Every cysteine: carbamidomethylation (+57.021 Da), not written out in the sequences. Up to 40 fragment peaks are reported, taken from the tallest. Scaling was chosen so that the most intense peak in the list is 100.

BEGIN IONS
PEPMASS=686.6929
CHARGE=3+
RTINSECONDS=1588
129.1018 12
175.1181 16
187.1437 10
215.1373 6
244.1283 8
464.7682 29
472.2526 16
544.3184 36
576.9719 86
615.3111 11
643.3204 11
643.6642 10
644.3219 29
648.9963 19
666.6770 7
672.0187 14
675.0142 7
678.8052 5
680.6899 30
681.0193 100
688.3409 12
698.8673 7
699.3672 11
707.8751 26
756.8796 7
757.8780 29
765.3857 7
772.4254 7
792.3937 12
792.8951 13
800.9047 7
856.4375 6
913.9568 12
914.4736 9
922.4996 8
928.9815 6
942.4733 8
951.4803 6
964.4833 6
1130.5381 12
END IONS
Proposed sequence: ITDKADTNRDRIDIANAR
Posterior probability: 0.90
Mods: none
Formula: C83H144N30O31
Monoisotopic mass: 2057.0614 Da
Matched intensity: 82%
Precursor neutral mass: 2057.057 Da
Order taken from the database: T7-D10, I12-D13, I14-A17
Fragment ions:
precursor-NH3(3+): 681.0193
y15(3+): 576.9719
y5: 544.3184
precursor-H2O(3+): 680.6899
b13(2+): 757.8780
y8(2+): 464.7682
b6: 644.3219
y12(2+): 707.8751
y17(3+): 648.9963
y1: 175.1181
y14-NH3(2+) iso1: 792.8951
y16-NH3(2+): 913.9568
y14-NH3(2+): 792.3937
b10: 1130.5381
y12-NH3(2+): 699.3672
y16(3+): 615.3111
a2: 187.1437
b17(2+): 942.4733
int(DK): 244.1283
y7: 772.4254
y14(2+): 800.9047
y12-H2O(2+): 698.8673
y13-NH3(2+): 756.8796
y13(2+): 765.3857
b2: 215.1373
y15-NH3(2+): 856.4375
y17-NH3(2+): 964.4833

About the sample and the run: The sample is from Homo sapiens. Sample details: extract: whole proteome; method: triplex SILAC (light/medium/heavy), basic reversed-phase fractionation, Q Exactive; silac mix: light lenalidomide 1 uM, medium lenalidomide 10 uM, heavy DMSO; fraction: 18. For digestion, trypsin was used. Ions fragmented via HCD.